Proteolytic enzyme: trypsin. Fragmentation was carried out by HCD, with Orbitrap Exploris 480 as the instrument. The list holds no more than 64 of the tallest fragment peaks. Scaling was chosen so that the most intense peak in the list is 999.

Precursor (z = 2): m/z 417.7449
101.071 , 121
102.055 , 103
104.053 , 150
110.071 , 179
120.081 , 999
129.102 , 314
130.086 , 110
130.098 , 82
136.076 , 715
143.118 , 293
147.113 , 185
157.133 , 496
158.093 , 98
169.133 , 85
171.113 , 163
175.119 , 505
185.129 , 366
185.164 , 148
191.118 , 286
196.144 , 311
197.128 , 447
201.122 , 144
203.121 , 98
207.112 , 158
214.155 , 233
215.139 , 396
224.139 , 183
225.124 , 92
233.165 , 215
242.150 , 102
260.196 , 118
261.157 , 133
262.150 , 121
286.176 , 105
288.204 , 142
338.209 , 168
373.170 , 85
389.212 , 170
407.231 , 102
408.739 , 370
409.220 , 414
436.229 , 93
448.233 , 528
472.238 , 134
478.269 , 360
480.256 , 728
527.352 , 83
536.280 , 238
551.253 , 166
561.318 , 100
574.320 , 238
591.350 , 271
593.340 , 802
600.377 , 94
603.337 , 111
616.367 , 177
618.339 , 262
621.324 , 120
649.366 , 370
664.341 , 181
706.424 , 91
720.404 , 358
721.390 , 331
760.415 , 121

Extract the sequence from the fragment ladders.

The precursor ion (m/z 417.7449, charge 2+) has a neutral mass of 833.475 Da.

The y ions, taken from the C-terminus, build up from water plus a proton (19.018):
y1 175.119: +156.101 = R
y2 262.150: +87.031 = S
y3 409.220: +147.070 = F
y4 480.256: +71.036 = A
y5 593.340: +113.084 = L/I
y6 706.424: +113.084 = L/I
Last y -> MH+ (whole peptide): 128.06 = Q

The peptide matched here is QLLAFSR; its mass is calculated as 833.476 Da. These steps cannot tell L from I.

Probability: 0.99
What each peak is:
ion	m/z
a(1)	101.071
imm F	120.081
y(1)-NH3	158.093
y(1)	175.119
a(2)	214.155
b(2)-H2O	224.139
b(2)-NH3	225.124
b(2)	242.150
y(2)	262.150
b(3)-NH3	338.209
parent-H2O++	408.739
y(3)	409.220
y(4)	480.256
y(5)	593.340
y(6)	706.424
Likely co-fragmented peptide: DKEVYGIC[+57.0215]LR (3+), giving y(2) 288.204, b(3) 373.170, y(3) 448.233, b(4) 472.238, y(4) 561.318, y(5) 618.339